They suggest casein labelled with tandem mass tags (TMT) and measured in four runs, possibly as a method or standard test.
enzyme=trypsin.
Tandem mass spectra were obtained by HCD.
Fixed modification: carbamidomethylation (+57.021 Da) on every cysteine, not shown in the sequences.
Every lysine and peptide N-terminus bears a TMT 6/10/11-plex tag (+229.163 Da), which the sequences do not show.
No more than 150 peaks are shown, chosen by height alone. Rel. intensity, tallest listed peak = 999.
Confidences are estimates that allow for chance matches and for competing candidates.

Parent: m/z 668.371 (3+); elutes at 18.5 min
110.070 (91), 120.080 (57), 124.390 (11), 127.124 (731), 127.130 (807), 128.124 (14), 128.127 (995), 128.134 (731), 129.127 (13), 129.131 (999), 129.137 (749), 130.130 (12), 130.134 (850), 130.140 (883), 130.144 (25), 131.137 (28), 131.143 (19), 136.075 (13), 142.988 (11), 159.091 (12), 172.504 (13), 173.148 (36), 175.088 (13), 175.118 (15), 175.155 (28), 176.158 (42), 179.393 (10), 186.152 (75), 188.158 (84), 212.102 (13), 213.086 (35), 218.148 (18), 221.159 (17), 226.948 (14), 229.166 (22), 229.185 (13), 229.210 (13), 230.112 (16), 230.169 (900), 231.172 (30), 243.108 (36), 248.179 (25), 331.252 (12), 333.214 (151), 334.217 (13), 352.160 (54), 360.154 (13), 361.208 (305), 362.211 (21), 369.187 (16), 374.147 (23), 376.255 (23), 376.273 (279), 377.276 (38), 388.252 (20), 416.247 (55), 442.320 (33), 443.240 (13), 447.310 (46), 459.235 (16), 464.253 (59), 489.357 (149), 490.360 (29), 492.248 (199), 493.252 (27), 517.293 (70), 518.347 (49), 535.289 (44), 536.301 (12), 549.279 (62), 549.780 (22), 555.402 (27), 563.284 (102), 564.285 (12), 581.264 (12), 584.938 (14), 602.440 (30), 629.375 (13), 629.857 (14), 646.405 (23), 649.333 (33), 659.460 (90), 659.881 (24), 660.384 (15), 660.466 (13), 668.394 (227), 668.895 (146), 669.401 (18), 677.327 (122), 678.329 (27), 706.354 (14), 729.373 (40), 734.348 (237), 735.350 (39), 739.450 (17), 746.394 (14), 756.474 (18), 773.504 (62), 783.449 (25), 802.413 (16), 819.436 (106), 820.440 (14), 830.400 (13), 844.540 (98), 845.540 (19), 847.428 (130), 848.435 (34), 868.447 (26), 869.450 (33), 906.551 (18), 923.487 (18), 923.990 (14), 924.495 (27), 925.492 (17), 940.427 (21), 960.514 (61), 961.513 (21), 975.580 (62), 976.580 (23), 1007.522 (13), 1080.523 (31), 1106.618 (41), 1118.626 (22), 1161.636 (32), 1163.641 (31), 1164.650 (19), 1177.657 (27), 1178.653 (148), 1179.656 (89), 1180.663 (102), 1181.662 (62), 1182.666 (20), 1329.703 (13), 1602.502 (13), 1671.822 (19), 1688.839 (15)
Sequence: WTPDRPDFLQAAK
Match probability: 50%
Other contenders: WTPDRPDFIQAAK (50%)
The sequence fits with Ile and with Leu.
Matched peaks, taking the likeliest candidate: imm(F) at 120.080 | reporter ion at 127.124 | reporter ion at 127.130 | reporter ion at 128.124 | reporter ion at 128.127 | reporter ion at 128.134 | reporter ion at 129.127 | reporter ion at 129.131 | reporter ion at 129.137 | reporter ion at 130.130 | reporter ion at 130.134 | reporter ion at 130.140 | reporter ion at 130.144 | reporter ion at 131.137 | reporter ion at 131.143 | imm(W) at 159.091 | whole tag at 230.169 | whole tag isotope at 231.172 | y1 at 376.273 | y1 isotope at 377.276 | a1 at 388.252 | b1 at 416.247 | b5++ at 443.240 | y2 at 447.310 | b2 at 517.293 | y3 at 518.347 | b7++ at 549.279 | b7++ isotope at 549.780 | y4-NH3 at 629.375 | y4 at 646.405 | b4 at 729.373 | b5-NH3 at 868.447 | y6 at 906.551 | b7-NH3 at 1080.523 | y8 at 1118.626